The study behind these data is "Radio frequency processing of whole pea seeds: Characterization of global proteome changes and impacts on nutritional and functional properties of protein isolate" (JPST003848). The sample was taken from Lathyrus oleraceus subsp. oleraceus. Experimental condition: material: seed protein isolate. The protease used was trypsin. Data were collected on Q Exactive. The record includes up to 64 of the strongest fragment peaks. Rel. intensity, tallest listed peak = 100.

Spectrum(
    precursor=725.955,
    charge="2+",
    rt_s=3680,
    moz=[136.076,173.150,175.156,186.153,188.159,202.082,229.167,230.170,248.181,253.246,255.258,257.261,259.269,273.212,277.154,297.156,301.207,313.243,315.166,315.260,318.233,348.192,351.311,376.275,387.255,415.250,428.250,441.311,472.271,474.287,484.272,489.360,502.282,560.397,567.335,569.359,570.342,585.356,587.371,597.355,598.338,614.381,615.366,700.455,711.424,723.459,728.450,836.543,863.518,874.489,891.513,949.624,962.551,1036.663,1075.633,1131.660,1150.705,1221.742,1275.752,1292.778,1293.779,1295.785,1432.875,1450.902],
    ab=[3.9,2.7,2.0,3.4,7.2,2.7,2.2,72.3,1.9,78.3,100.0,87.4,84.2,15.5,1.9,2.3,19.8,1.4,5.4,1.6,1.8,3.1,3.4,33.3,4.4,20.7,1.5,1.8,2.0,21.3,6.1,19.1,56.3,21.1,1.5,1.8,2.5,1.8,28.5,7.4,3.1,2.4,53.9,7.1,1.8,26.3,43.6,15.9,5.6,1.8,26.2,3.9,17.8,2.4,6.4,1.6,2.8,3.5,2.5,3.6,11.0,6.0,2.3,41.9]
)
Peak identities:
imm. Y	136.08
NS internal	202.08
cleaved tag	230.17
a1	273.21
IY internal	277.15
NSI-H2O internal	297.16
b1	301.21
NSI internal	315.17
IYA internal	348.19
y1	376.28
a2	387.26
b2	415.25
NSII internal	428.25
a3	474.29
b3-H2O	484.27
y2	489.36
b3	502.28
y3	560.40
a4	587.37
b4-H2O	597.36
b4-NH3	598.34
b4	615.37
a5	700.46
b5-NH3	711.42
y4	723.46
b5	728.45
y5	836.54
a6	863.52
b6-NH3	874.49
b6	891.51
y6	949.62
b7	962.55
y7	1036.66
b8	1075.63
y8	1150.71
parent	1450.90
Putative peptide: (+229.16)-ANSIIYALK(+229.16) (confident)
Share of listed intensity explained: 59% | Bonds covered: 8 of 8 | Neutral mass: 1449.895 Da